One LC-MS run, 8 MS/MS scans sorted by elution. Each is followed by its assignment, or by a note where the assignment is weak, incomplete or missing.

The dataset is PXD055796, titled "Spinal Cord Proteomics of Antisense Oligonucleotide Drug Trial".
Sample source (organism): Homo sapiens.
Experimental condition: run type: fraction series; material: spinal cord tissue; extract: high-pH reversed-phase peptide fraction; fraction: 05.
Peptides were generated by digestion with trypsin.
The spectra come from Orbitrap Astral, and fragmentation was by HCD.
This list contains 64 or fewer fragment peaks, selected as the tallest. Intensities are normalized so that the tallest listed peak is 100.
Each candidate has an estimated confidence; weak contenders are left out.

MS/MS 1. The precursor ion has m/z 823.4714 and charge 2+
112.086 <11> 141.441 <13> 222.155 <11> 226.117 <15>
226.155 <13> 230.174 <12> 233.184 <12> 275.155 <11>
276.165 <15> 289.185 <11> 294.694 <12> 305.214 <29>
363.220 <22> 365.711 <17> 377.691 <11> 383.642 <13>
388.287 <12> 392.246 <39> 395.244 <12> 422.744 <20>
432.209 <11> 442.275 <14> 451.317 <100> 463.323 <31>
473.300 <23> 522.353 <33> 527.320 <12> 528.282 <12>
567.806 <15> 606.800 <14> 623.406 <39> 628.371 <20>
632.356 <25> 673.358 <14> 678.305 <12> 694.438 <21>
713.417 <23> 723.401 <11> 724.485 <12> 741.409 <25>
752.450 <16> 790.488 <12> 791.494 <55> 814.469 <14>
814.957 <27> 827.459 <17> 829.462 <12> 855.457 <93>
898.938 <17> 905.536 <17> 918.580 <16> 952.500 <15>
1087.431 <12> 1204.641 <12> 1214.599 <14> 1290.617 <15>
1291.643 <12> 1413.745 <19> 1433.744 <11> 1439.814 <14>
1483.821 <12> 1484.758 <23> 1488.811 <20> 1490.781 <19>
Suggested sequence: [TMTpro]-SVSYNPATAK[TMTpro] (0.99)
Mods: a TMTpro tag on the N-terminus and a TMTpro tag on K10
Stretches of unproven order: V2-Y4
Fragment assignments:
451.32 y1
522.35 y2
623.41 y3
694.44 y4
791.49 y5
905.54 y6
392.25 b1
741.41 b4
855.46 b5
952.50 b6
473.30 b2-H2O
723.40 b4-H2O
463.32 a2
713.42 a4
827.46 a5
814.47 precursor-H2O 2+
814.96 precursor-NH3 2+
305.21 cleaved tag

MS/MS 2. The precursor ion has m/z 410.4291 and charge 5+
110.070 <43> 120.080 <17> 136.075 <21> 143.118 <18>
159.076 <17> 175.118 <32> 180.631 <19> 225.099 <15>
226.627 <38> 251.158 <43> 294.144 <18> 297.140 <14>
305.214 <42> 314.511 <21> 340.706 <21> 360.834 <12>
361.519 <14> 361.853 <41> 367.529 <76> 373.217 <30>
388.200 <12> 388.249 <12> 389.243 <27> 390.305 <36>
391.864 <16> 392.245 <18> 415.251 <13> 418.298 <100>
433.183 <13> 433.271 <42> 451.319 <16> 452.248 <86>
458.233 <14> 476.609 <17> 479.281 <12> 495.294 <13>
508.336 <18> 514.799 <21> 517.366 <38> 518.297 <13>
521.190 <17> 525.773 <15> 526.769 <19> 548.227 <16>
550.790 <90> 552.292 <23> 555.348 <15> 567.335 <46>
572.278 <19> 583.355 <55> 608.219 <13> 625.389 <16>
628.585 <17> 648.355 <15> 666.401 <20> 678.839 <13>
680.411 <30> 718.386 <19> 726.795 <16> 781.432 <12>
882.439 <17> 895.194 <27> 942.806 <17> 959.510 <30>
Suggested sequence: [TMTpro]-LVSAVSHMHDVGVVHR as its M+1 isotope (0.80)
Fragment assignments:
175.12 y1
567.34 y5
666.40 y6
781.43 y7
458.23 y12 3+
418.30 b1
517.37 b2
390.31 a1
521.19 HMHD internal
110.07 imm H
305.21 cleaved tag

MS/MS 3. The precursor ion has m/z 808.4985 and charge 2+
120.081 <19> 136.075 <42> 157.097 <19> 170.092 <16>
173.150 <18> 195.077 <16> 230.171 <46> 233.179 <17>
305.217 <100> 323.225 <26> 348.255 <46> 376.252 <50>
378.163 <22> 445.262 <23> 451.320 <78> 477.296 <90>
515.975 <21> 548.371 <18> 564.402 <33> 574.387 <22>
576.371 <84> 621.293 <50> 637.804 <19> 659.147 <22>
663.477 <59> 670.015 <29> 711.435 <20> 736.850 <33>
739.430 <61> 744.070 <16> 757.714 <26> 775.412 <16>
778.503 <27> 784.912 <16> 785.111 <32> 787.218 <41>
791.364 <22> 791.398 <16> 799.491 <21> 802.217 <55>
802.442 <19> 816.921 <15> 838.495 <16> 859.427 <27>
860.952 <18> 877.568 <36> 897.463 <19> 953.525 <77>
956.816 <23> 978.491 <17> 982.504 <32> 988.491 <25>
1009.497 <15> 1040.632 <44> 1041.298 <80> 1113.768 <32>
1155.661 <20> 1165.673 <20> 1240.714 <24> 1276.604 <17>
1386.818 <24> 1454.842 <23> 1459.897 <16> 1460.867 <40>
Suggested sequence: [TMTpro]-ATVYVDVLK[TMTpro] (0.99)
Mods: a TMTpro tag on the N-terminus and a TMTpro tag on K9
Stretches of unproven order: none
Fragment assignments:
451.32 y1
564.40 y2
663.48 y3
778.50 y4
877.57 y5
1040.63 y6
376.25 b1
477.30 b2
576.37 b3
739.43 b4
838.50 b5
953.53 b6
1165.67 b8
348.26 a1
548.37 a3
711.44 a4
799.49 precursor-H2O 2+
378.16 YVD internal
136.08 imm Y
305.22 cleaved tag

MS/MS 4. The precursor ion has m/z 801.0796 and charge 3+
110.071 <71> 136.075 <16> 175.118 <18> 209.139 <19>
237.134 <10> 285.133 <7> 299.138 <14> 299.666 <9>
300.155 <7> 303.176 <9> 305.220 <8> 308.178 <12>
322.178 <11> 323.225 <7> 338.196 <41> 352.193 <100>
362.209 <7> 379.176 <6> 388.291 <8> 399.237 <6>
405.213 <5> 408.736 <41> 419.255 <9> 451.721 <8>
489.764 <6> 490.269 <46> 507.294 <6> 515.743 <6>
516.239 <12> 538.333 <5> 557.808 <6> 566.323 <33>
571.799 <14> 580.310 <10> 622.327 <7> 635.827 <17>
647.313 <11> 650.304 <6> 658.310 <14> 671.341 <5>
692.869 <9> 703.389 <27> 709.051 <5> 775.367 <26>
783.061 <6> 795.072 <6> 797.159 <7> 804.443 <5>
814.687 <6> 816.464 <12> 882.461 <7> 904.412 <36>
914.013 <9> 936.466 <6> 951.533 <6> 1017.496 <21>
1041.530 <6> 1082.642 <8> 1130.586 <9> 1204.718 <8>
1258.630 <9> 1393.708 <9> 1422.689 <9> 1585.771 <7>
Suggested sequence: [TMTpro]-NFHIYYQLLEGASQEQR as its M+1 isotope (0.99)
Mods: a TMTpro tag on the N-terminus
Stretches of unproven order: G11-A12, S13-E15
Fragment assignments:
175.12 y1
303.18 y2
647.31 y5
775.37 y7
904.41 y8
1017.50 y9
1130.59 y10
1258.63 y11
419.26 b1
566.32 b2
703.39 b3
352.19 b3 2+
816.46 b4
408.74 b4 2+
490.27 b5 2+
571.80 b6 2+
635.83 b7 2+
538.33 a2
795.07 precursor-NH3 3+
285.13 FH internal
300.16 LEG internal
405.21 YQL internal
110.07 imm H
136.08 imm Y

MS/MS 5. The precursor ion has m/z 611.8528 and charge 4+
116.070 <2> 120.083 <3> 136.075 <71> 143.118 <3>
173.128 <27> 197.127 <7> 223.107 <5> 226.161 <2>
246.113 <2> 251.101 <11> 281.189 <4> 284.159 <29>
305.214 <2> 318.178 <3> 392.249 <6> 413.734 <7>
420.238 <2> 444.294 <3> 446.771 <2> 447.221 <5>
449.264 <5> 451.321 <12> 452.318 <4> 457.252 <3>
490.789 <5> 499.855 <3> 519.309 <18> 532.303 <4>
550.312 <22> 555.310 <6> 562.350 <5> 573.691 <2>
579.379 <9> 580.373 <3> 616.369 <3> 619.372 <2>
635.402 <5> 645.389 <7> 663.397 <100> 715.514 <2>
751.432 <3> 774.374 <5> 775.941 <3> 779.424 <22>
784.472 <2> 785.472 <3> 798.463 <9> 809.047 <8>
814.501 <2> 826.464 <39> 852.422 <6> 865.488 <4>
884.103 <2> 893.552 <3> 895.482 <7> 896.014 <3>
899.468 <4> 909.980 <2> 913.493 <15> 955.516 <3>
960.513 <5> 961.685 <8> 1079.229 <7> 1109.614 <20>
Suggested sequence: [TMTpro]-DVPYPPPLSPAIEAIQK[TMTpro] as its M+1 isotope (0.85) / [TMTpro]-DVPYPPPLSPAIEAIQ[Deamidated]K[TMTpro] (0.05)
The extra dalton could be deamidation or an isotope peak.
Mods: a TMTpro tag on the N-terminus and a TMTpro tag on K17
Stretches of unproven order: P6-I12, E13-I15
Fragment assignments for the leading candidate:
451.32 y1
226.16 y1 2+
579.38 y2
446.77 y5 2+
784.47 y12 2+
420.24 b1
519.31 b2
616.37 b3
779.42 b4
562.35 y2-NH3
955.52 b6-H2O
392.25 a1
751.43 a4
136.08 imm Y
305.21 cleaved tag

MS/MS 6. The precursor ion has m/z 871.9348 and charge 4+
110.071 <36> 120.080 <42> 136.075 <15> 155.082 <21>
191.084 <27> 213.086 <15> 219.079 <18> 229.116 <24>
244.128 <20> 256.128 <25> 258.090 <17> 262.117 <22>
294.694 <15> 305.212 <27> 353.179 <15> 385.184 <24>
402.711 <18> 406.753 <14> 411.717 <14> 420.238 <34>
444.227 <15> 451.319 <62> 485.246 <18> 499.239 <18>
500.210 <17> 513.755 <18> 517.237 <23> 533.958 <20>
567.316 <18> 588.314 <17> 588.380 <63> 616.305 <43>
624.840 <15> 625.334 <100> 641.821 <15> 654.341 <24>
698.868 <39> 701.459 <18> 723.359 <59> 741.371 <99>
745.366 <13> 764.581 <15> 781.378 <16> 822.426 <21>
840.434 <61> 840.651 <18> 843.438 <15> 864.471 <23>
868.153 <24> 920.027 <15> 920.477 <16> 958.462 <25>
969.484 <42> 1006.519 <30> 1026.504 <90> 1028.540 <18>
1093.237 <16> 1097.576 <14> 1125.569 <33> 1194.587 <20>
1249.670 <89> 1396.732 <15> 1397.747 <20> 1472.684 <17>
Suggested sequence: [TMTpro]-DFSSVEGVSMEPGTFNVFPC[Carbamidomethyl]YQLHK[TMTpro] as its M+1 isotope (0.99)
Mods: a TMTpro tag on the N-terminus, carbamidomethylation on C20 and a TMTpro tag on K25
Stretches of unproven order: S9-E11, P12-V17, P19-Q22
Fragment assignments:
451.32 y1
588.38 y2
294.69 y2 2+
701.46 y3
1249.67 y7
625.33 y7 2+
1396.73 y8
698.87 y8 2+
1006.52 y14 2+
420.24 b1
567.32 b2
654.34 b3
741.37 b4
840.43 b5
969.48 b6
1026.50 b7
1125.57 b8
1472.68 b11
406.75 y4-NH3 2+
920.48 y12-H2O 2+
723.36 b4-H2O
822.43 b5-H2O
1194.59 b9-H2O
1097.58 a8
155.08 PG internal
191.08 SM-CO internal
219.08 SM internal
229.12 VE internal
244.13 GVS internal
256.13 PGT internal
258.09 PC[Carbamidomethyl] internal
262.12 FN internal
517.24 PGTFN internal
616.31 PGTFNV internal
110.07 imm H
120.08 imm F
136.08 imm Y
305.21 cleaved tag
1397.75 y8 isotope

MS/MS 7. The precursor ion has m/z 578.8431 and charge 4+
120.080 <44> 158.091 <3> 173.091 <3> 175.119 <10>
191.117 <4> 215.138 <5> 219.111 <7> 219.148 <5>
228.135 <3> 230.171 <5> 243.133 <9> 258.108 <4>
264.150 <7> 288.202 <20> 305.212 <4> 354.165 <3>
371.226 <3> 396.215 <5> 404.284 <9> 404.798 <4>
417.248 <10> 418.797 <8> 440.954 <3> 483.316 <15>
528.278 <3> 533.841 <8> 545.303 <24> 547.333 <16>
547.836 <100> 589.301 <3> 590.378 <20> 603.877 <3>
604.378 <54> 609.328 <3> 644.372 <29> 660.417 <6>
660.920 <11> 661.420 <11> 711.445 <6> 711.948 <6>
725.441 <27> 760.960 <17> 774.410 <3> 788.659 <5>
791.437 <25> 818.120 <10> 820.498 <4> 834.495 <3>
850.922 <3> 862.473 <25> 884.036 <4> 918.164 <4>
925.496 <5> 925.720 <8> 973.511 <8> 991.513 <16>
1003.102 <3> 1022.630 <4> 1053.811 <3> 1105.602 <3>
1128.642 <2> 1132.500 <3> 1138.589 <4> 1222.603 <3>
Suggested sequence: [TMTpro]-VK[TMTpro]EEIIEAFVQELR as its M+1 isotope (0.99)
Mods: a TMTpro tag on the N-terminus and a TMTpro tag on K2
Stretches of unproven order: none
Fragment assignments:
175.12 y1
288.20 y2
417.25 y3
545.30 y4
644.37 y5
791.44 y6
862.47 y7
991.51 y8
404.28 b1
418.80 b2 2+
483.32 b3 2+
547.84 b4 2+
604.38 b5 2+
660.92 b6 2+
725.44 b7 2+
760.96 b8 2+
834.50 b9 2+
884.04 b10 2+
158.09 y1-NH3
528.28 y4-NH3
264.15 y4-H2O 2+
774.41 y6-NH3
973.51 y8-H2O
191.12 AF-CO internal
215.14 EI-CO internal
219.11 AF internal
228.14 VQ internal
243.13 EI internal
258.11 QE internal
120.08 imm F
305.21 cleaved tag
661.42 b6 2+ isotope

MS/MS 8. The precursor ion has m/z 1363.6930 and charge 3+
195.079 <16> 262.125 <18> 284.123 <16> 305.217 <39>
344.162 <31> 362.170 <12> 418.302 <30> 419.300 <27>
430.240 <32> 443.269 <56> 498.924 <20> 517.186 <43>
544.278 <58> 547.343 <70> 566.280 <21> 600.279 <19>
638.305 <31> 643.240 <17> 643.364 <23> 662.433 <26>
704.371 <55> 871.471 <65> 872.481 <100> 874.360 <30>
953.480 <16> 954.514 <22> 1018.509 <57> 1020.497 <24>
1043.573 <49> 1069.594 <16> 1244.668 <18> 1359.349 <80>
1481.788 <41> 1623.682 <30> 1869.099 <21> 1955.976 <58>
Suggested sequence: [TMTpro]-LELPQYTSSDSDVESPYTLIDSLVLM[Oxidation]PYC[Carbamidomethyl]K[TMTpro] as its M+1 isotope (0.60)
Fragment assignments:
871.47 y4
1018.51 y5
418.30 b1
547.34 b2
1955.98 b15
954.51 y5-CH4SO
305.22 cleaved tag
872.48 y4 isotope